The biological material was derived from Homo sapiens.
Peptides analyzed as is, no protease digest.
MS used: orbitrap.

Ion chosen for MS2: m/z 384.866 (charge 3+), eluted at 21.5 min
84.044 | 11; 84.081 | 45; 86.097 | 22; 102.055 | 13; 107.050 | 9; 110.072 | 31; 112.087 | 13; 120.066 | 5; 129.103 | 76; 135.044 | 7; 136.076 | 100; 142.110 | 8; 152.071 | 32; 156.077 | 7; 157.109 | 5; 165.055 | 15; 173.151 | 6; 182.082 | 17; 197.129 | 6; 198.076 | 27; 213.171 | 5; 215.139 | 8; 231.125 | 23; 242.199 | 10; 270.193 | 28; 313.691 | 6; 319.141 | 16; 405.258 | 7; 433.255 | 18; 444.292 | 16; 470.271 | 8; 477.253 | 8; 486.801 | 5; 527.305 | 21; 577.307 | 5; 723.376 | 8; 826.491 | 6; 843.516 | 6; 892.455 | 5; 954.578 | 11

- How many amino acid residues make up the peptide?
  The peptide has 9 residues.

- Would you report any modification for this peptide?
  No modifications to list.

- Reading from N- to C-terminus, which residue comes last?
  Tyrosine (Y)

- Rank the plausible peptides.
  RIYSGEKHY (confidence 99%)

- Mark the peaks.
  136.08 (immonium Y) | 84.08 (immonium K-NH3) | 110.07 (immonium H) | 270.19 (b2) | 86.10 (immonium L/I) | 433.26 (b3) | 182.08 (y1) | 319.14 (y2) | 102.06 (immonium E) | 112.09 (immonium R-NH3) | 84.04 (immonium E-H2O) | 242.20 (a2) | 477.25 (b8-H2O(2+)) | 405.26 (a3) | 577.31 (b5)

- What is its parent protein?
  Zinc finger protein 607 (ZNF607, Q96SK3), residues 329 to 337.